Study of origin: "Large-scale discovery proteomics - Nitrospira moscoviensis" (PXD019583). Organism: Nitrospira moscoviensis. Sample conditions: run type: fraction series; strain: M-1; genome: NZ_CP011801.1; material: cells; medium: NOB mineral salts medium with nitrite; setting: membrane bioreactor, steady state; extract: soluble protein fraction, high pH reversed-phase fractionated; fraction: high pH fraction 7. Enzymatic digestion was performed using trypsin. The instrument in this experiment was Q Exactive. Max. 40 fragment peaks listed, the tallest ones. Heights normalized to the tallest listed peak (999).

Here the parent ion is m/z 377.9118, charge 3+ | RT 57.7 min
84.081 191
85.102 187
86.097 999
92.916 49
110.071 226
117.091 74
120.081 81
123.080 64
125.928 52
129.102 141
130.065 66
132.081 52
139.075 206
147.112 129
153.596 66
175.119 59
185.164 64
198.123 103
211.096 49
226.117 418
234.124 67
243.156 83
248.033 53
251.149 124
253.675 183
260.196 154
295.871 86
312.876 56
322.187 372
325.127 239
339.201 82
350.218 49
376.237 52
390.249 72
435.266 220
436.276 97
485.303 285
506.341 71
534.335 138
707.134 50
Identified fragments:
y1: 147.112
y2: 260.196
y4: 485.303
y4 2+: 243.156
b3: 322.187
b4: 435.266
b5: 534.335
y1-H2O: 129.102
a5: 506.341
int. PQ-CO: 198.123
int. PQ: 226.117
int. LH: 251.149
int. LPQ: 339.201
int. HLV: 350.218
immonium K-NH3: 84.081
immonium L/I: 86.097
immonium H: 110.071
Suggested sequence: ALHLVLPQLK (confident)
Modified residues: none; Explained intensity: 65%; Bonds covered: 6 of 9; Source protein: Glyceraldehyde-3-phosphate dehydrogenase (gapA, A0A0K2G8Y1); Precursor neutral mass: 1130.714 Da